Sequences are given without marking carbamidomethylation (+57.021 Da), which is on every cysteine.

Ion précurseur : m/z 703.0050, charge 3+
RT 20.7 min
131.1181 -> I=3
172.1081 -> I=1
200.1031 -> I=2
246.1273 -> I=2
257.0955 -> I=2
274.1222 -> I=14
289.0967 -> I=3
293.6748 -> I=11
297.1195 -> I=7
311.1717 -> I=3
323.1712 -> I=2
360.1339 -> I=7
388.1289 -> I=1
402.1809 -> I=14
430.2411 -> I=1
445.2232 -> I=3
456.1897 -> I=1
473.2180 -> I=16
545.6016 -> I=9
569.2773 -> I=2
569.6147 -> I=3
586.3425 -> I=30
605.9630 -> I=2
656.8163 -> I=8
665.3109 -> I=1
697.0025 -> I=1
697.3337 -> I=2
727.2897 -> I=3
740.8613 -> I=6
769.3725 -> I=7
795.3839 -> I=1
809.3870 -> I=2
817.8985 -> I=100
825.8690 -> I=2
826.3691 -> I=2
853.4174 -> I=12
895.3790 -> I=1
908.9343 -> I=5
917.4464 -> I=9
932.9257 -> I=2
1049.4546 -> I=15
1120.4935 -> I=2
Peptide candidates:
- LCQAPGPAPGGEEAADPRASR (good, 90%)
Mods: only the fixed ones
Intensity explained: 83%
Backbone bonds with an ion: 8 of 20
Matched peaks:
817.8985 y17^2
586.3425 y5
473.2180 b4
402.1809 b3
274.1222 b2
853.4174 y18^2
293.6748 y5^2
917.4464 y19^2
656.8163 y13^2
769.3725 y16^2
360.1339 internal-CQA
740.8613 y15^2
908.9343 y19-17^2
445.2232 a4
289.0967 internal-CQ
569.6147 y18^3+i
200.1031 internal-QA
246.1273 a2
569.2773 y18^3
697.3337 prec-17^3
323.1712 internal-APGP
809.3870 y17-17^2
665.3109 y20^3
697.0025 prec-18^3
456.1897 b4-17
795.3839 b8
172.1081 internal-QA-28

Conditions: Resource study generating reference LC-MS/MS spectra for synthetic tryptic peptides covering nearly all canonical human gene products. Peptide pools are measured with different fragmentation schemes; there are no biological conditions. Sample details: run type: standard. Which fragmentation method? HCD. These are synthetic peptides, not a digest.